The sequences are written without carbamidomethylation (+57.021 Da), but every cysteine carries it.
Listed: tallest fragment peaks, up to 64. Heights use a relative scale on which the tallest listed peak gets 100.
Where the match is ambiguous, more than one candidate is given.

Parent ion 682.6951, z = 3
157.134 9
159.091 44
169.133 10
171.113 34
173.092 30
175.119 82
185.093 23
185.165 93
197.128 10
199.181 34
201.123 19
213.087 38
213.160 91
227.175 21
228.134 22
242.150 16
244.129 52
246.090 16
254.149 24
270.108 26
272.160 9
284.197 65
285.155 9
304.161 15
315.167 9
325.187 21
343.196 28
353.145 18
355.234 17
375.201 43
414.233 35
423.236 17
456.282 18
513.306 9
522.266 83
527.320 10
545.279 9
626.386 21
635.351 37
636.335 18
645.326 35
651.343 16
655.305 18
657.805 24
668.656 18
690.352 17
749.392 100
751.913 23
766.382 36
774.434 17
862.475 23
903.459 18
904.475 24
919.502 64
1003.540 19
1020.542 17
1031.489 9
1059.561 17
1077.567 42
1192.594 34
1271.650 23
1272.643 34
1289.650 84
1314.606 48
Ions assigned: 175.119 y1 +R, 304.161 y2 +E, 375.201 y3 +A, 522.266 y4 +F, 635.351 y5 +L, 749.392 y6 +N, 862.475 y7 +L, 919.502 y8 +G, 1020.542 y9 +T, 1077.567 y10 +G, 1192.594 y11 +D, 1289.650 y12 +P, 645.326 y12++, 213.160 b2 +IV, 284.197 b3 +A, 626.386 b7, 1059.561 y10-H2O, 185.165 a2, 171.113 int VA, 173.092 int TA, 185.093 int PD-CO, 201.123 int VT, 213.087 int PD, 228.134 int LN, 244.129 int TAA, 254.149 int AVT-H2O, 270.108 int PDG, 272.160 int AVT, 285.155 int GLN, 343.196 int AVTA
Top hit: IVAVTAAMPDGTGLNLFAER
Chance of being right: 99%
Theoretical neutral mass: 2045.0616 Da
Precursor mass error: +0.9 ppm
Cleavages seen: 15 of 19
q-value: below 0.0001
Taxon: Ruegeria pomeroyi
Measured neutral mass: 2045.063 Da

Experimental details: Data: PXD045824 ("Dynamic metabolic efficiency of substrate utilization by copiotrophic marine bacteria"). The study covers Alteromonas macleodii and Ruegeria pomeroyi DSS-3. Protease: trypsin. The mass spectrometer used for acquisition was Orbitrap Fusion.